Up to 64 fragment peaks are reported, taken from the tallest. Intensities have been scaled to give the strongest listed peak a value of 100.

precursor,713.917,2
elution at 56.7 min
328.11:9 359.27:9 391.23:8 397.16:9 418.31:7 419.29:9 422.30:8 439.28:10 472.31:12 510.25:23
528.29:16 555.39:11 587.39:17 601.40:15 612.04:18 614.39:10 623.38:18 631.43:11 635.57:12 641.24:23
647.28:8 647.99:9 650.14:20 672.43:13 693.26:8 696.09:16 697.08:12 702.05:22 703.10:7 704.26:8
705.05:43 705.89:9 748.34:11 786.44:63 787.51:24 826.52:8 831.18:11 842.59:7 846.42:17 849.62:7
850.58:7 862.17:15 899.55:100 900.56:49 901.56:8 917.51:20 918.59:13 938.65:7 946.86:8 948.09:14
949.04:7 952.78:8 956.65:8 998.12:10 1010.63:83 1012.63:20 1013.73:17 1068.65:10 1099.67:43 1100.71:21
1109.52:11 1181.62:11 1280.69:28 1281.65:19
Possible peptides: {"GAAGASILNAELLVK": "99%"}
Modified residues: none | Elemental formula: C63H111N17O20 | Theoretical neutral mass: 1425.8191 Da | Share of listed intensity explained: 53% | Measured neutral mass: 1425.819 Da | Stretches of unproven order: G1-A2, G4-A5
Identified fragments: y3 359.27; y4 472.31; y5 601.40; y6 672.43; y7 786.44; y8 899.55; y9 1012.63; y10 1099.67; y12^2 614.39; y13^2 650.14; b5 328.11; b7 528.29; b10 826.52; b12 1068.65; b13 1181.62; b14 1280.69; b6-H2O 397.16; b7-H2O 510.25; b8-H2O 623.38; prec-H2O^2 705.05; y7 iso1 787.51; y8 iso1 900.56; y10 iso1 1100.71; b14 iso1 1281.65

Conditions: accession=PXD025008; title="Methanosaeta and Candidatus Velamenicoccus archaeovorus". Sample conditions: run type: fraction series; organism: Methanosaeta and Candidatus Velamenicoccus archaeovorus (enrichment culture); material: cells; medium: methanogenic medium with limonene as carbon source; fraction: gel slice 10. Peptides were produced with trypsin as the protease. Which instrument and fragmentation? LTQ Orbitrap Velos and CID. Fragment masses are of low resolution, good to about 0.5 m/z.